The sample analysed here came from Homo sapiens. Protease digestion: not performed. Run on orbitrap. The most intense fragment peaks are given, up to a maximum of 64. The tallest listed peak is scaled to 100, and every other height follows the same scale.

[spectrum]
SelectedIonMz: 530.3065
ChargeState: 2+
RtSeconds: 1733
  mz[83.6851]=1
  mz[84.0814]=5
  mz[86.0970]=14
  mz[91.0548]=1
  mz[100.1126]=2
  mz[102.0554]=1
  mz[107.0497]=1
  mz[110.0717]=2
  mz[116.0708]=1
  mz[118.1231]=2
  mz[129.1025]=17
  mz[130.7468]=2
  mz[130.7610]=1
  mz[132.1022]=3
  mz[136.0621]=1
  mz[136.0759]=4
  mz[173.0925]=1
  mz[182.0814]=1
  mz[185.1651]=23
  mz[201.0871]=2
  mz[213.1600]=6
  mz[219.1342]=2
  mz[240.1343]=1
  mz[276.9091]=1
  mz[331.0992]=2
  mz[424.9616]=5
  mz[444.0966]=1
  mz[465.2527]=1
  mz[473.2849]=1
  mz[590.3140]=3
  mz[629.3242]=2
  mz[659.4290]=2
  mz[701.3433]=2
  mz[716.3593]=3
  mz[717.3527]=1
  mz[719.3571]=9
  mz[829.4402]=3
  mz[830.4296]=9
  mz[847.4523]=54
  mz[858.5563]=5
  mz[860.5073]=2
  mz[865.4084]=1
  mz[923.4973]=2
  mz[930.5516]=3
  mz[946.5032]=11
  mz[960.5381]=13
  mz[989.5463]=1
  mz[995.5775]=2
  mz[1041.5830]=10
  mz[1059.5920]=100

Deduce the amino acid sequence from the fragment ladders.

The neutral mass calculated from the precursor m/z 530.3065 and charge 2+ is 1058.598 Da.

For the y series, read from the C-terminus and start from water plus a proton (19.018):
y1 132.1022: +113.0844 = L/I
y2 219.1342: +87.0320 = S
y? 590.3140: +371.1798 = a gap, not read here
y? 719.3571: +129.0431 = E
y? 847.4523: +128.0952 = K
y? 960.5381: +113.0858 = L/I
MH+ exceeds the last y ion by 99.07, corresponding to V

Result: VLKE<gap 371.1798>SL, incomplete where a mass is shown. L is written for L/I.

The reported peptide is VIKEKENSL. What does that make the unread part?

KEN weighs 371.180, for the gap of 371.1798.
Calculated mass 1058.597 Da; observed 1058.598 Da.

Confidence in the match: high, 99%
Labelled peaks:
| m/z | ion |
|---|---|
| 84.0814 | imm(K-NH3) |
| 86.0970 | imm(L/I) |
| 102.0554 | imm(E) |
| 132.1022 | y1 |
| 185.1651 | a2 |
| 213.1600 | b2 |
| 219.1342 | y2 |
| 590.3140 | y5 |
| 701.3433 | y6-H2O |
| 719.3571 | y6 |
| 829.4402 | y7-H2O |
| 830.4296 | y7-NH3 |
| 847.4523 | y7 |
| 960.5381 | y8 |